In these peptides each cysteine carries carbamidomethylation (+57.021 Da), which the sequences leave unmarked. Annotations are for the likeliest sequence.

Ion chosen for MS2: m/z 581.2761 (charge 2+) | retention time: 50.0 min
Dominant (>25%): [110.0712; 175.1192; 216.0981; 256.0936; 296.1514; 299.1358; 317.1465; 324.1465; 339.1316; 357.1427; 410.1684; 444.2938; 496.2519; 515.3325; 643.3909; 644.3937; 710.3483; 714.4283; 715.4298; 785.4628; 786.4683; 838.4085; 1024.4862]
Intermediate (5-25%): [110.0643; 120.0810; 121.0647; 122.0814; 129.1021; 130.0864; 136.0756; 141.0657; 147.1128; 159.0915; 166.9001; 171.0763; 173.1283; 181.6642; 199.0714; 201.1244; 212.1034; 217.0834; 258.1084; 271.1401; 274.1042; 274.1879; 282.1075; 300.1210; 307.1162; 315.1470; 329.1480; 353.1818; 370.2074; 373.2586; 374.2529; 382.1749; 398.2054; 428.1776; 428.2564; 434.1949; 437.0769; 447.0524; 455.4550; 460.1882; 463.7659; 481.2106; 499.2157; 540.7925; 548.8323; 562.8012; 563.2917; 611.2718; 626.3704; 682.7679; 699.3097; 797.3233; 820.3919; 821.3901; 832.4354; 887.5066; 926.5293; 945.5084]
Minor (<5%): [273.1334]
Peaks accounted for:
ion	m/z
y1 +R	175.1192
y4 +YTG	496.2519
y6 +VD	710.3483
y7 +Q	838.4085
y8 +W	1024.4862
b2 +HW	324.1465
y7-H2O	820.3919
b3-H2O	434.1949
a2	296.1514
immonium H	110.0712
immonium Y	136.0756
immonium W	159.0915
Rank 1: HWQVDYTGR
Match probability: 0.99
Modified residues: none
Monoisotopic mass: 1160.5363 Da
Mass error: +1.2 ppm
Bonds covered: 5 of 8
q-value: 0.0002
From protein: Steroid C26-monooxygenase (cyp125, P9WPP1)
Neutral mass: 1160.538 Da
Order not shown by the fragments: V4-D5, Y6-G8

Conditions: This sample is of Mycobacterium tuberculosis H37Rv origin. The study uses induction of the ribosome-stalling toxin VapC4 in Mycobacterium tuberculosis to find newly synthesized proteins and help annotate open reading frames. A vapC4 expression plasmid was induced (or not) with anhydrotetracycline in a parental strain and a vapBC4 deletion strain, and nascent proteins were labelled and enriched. Digestion of the proteins employed trypsin. Mass spectrometer: Orbitrap Eclipse.